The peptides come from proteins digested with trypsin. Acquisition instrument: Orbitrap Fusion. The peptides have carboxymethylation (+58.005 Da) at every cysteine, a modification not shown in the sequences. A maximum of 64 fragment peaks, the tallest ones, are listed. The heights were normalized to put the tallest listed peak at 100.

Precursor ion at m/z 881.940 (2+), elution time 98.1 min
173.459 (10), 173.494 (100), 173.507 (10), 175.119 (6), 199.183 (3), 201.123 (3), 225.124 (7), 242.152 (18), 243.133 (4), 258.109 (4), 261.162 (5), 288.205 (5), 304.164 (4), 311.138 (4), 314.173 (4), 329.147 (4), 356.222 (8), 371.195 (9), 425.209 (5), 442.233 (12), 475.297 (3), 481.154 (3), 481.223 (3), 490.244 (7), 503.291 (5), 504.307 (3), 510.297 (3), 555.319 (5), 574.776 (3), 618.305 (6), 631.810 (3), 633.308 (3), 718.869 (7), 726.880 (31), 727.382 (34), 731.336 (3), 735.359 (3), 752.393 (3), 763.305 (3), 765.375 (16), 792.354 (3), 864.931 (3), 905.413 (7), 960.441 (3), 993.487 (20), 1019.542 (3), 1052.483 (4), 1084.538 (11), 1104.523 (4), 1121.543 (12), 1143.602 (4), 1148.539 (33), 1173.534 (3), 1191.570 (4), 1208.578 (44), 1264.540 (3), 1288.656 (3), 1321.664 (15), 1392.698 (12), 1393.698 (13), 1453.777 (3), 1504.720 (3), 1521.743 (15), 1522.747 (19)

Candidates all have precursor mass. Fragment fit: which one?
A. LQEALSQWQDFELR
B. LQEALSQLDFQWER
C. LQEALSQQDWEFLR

Answer: B
Matched ions (b and y): 13 for A, 15 for B and 12 for C.

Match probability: 0.99
Peak annotations: 1208.578 (y_9), 993.487 (y_7), 1522.747 (y_12 M+1), 242.152 (b_2), 765.375 (y_5), 1321.664 (y_10), 1521.743 (y_12), 1393.698 (y_11 M+1), 442.233 (b_4), 1121.543 (y_8), 1392.698 (y_11), 371.195 (b_3), 490.244 (y_3), 225.124 (b_2-NH3), 618.305 (y_4), 175.119 (y_1), 425.209 (b_4-NH3), 555.319 (b_5), 1104.523 (y_8-NH3), 304.164 (y_2), 314.173 (int EAL), 329.147 (int QEA), 311.138 (int QEA-H2O), 1504.720 (y_12-NH3), 752.393 (b_7-H2O)